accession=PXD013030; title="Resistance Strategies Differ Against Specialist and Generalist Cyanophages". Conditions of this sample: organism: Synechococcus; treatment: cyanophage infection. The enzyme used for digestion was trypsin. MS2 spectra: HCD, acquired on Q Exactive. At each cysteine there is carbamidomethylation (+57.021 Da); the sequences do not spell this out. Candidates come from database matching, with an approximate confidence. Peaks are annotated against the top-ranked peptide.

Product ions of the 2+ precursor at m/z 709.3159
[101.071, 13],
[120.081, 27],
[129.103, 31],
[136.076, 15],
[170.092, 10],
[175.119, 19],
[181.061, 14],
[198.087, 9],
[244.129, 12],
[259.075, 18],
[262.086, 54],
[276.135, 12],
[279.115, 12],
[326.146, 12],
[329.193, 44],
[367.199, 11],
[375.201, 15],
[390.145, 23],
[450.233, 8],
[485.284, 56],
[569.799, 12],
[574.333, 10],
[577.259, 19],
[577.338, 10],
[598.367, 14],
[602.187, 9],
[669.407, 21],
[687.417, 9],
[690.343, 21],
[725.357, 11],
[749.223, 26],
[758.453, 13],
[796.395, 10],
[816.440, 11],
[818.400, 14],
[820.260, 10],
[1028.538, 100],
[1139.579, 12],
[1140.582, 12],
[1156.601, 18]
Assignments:
* 175.119 = y1
* 329.193 = y3
* 485.284 = y5
* 598.367 = y6
* 669.407 = y7
* 816.440 = y8
* 602.187 = b5
* 749.223 = b6
* 820.260 = b7
* 181.061 = b2-H2O
* 101.071 = immonium Q
Best hit: [-17.0265]-QSCDQM[+15.9949]AIGVGPR (prob. 0.99)
Elemental formula: C56H92N18O21S2 | Theoretical neutral mass: 1416.6126 Da | Intensity explained: 30% | Bonds covered: 6 of 12 | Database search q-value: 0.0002 | Observed mass: 1416.617 Da | Order taken from the database: Q1-Q5, G9-V10, G11-P12
Looks chimeric with: NM[+15.9949]QPLQLSDAER [z=2] - b2 262.086, y3 375.201, b3 390.145, y5 577.259, y6 690.343, y7 818.400, y9 1028.538, y10 1156.601